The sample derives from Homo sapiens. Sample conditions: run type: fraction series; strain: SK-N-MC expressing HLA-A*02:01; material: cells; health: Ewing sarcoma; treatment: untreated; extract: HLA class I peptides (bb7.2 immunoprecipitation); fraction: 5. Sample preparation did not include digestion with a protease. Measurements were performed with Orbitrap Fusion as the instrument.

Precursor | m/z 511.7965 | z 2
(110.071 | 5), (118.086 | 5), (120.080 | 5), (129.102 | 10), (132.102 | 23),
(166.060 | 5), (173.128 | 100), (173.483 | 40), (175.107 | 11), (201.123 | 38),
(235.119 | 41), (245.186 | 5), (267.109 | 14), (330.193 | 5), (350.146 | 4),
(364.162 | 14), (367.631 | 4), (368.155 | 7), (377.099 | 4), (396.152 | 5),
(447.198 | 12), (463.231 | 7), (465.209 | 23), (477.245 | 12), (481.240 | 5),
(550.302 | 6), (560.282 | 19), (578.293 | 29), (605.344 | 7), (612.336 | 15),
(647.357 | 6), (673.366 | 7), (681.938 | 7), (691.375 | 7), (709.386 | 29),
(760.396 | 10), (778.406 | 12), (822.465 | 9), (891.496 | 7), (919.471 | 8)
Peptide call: SLLPHETLL 0.99
Elemental formula: C47H79N11O14; Calculated monoisotopic mass: 1021.5808 Da; Explained intensity: 71%; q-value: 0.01; Measured neutral mass: 1021.578 Da; Order not shown by the fragments: S1-L2, H5-T7
Matched peaks: a2 = 173.128, int PH = 235.119, b2 = 201.123, int PHETL = 578.293, y6 = 709.386, y1 = 132.102, int PHET = 465.209, y5 = 612.336, int PHE = 364.162, int HE = 267.109, b7 = 778.406, int LPHE = 477.245, b7-H2O = 760.396, y7 = 822.465, int HET = 368.155, b8 = 891.496, y6-H2O = 691.375, Imm-H = 110.071, int HETL = 481.240, y2 = 245.186, int HET-H2O = 350.146